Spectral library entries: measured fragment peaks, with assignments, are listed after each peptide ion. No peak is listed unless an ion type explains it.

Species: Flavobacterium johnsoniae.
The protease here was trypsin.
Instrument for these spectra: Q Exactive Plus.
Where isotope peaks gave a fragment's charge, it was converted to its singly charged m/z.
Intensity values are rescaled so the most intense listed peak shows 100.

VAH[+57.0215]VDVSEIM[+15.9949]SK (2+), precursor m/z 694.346
129.102 14 y_1-H2O
130.086 5 y_1-NH3
147.113 8 y_1
234.144 10 y_2
317.183 4 y_3-CH4SO
365.193 24 b_3
381.180 4 y_3
430.265 4 y_4-CH4SO
436.266 2 a_4
464.259 10 b_4
477.200 3 internal SEIM[+15.9949]
579.287 9 b_5
662.349 42 parent-CH4SO++
678.356 4 b_6
809.409 4 y_7
860.436 10 y_8-CH4SO
876.414 2 b_8-H2O
894.437 8 b_8
924.431 10 y_8
959.503 7 y_9-CH4SO
1007.511 6 b_9
1023.503 13 y_9
1217.583 36 y_10
1288.623 10 y_11
1387.683 100 parent
Confidence in the match: probable, 90%